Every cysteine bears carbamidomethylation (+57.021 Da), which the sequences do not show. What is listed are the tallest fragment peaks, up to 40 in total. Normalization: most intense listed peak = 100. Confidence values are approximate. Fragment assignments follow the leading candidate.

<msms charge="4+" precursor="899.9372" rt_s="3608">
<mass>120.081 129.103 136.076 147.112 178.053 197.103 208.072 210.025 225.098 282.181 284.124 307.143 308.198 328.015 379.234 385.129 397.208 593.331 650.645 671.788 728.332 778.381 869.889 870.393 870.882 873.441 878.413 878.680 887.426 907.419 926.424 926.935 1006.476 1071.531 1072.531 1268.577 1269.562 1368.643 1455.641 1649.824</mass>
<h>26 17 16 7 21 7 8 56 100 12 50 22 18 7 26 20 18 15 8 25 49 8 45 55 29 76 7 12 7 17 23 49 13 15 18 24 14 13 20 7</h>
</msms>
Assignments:
ion	m/z
y1 +K	147.112
y2 +C	307.143
y6	778.381
y7 +E	907.419
y8 +V	1006.476
y10 +DF	1268.577
y15++	873.441
y19++	1071.531
b2 +SH	225.098
b3 +C	385.129
b11++	671.788
b12 +L	1455.641
b12++	728.332
b15++ +PAD	869.889
b16++ +L	926.424
y1-H2O	129.103
b5-H2O++	284.124
a2	197.103
int. LPA	282.181
int. LPP	308.198
int. PPLA	379.234
int. LPAD	397.208
int. PPLAVD	593.331
imm(F)	120.081
b15++ isotope	870.393
Match: SHCISEVERDELPADLPPLAVDFVEDKEVCK
Conf.: probable
Modified residues: only the fixed ones; Calculated mass: 3595.7175 Da; Explained intensity: 72%; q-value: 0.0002; Source protein: Albumin (ALB, P49064); Taxon: Felis catus

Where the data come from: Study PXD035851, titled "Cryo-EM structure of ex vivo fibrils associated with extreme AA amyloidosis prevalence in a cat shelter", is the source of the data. Organism(s): Felis catus. Recorded for this sample: strain: domestic short hair; material: kidney; health: AA amyloidosis with renal failure; setting: animal shelter. The digest was prepared with trypsin. Acquisition: HCD on Q Exactive.